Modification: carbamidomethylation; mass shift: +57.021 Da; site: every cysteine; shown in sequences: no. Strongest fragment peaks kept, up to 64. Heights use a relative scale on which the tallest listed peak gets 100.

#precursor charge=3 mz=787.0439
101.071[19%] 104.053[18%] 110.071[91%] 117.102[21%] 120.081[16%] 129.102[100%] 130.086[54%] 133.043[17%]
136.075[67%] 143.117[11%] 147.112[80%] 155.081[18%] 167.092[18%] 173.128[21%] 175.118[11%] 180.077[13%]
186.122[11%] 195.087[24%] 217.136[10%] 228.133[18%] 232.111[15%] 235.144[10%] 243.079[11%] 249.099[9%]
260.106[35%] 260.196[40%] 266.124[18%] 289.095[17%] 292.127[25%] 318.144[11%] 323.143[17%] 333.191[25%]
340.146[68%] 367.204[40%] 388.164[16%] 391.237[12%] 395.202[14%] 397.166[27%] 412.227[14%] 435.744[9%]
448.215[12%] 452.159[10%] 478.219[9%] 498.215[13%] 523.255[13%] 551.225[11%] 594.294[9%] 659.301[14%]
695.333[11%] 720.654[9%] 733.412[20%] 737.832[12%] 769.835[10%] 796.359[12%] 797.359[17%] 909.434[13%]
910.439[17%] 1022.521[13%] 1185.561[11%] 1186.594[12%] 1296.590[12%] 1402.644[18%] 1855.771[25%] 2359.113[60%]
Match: SLGHQATYVCADDAHGTAIMLK
Chance of being right: 90%
Mods: only the fixed ones; Monoisotopic mass: 2358.1097 Da; Precursor mass error: +0.1 ppm; Explained intensity: 54%; Stretches of unproven order: S1-H4, Y8-V9, C10-A14, G16-A18
Fragment annotation:
101.071: Imm-Q
104.053: Imm-M
110.071: Imm-H
129.102: y_1-18
130.086: y_1-17
133.043: Imm-C(cam)
136.075: Imm-Y
147.112: y_1
173.128: a_2
260.196: y_2
266.124: internal AHG
323.143: internal GHQ
367.204: a_4
391.237: y_3
395.202: b_4
435.744: y_8^2
523.255: b_5
594.294: b_6
695.333: b_7
733.412: y_7
1402.644: y_13
1855.771: b_18
2359.113: p

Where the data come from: enzyme=trypsin. Instrument = Q Exactive. Note that fragments of known charge are reported as if singly charged.